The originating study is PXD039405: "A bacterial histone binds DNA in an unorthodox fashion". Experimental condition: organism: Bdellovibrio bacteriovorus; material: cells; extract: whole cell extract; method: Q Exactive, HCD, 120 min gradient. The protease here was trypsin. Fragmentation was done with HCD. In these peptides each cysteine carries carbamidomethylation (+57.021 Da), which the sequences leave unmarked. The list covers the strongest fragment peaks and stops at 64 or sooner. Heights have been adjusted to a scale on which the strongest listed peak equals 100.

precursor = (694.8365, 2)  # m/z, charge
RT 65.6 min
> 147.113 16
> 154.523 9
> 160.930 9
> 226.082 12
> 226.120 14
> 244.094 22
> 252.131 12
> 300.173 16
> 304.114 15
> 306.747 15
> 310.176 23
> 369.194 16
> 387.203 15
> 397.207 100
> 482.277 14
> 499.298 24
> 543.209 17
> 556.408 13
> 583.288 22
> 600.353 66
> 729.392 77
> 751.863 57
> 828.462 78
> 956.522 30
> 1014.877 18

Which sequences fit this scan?
TSDEGAVETPLNR
Reliability: 99%

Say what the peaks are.
828.462 is y7 | 729.392 is y6 | 600.353 is y5 | 956.522 is y9 | 499.298 is y4 | 543.209 is b6-H2O | 304.114 is b3 | 482.277 is y4-NH3

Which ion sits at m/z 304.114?
m/z 304.114 represents b3, namely the first 3 residues (TSD), charge 1+.

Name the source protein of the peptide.
ABC transporter substrate-binding protein (B9G79_09180, A0A1Z3NDD1, Bdellovibrio bacteriovorus), residues 191 to 203.

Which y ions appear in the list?
y4, y5, y6, y7 and y9.

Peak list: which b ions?
b3.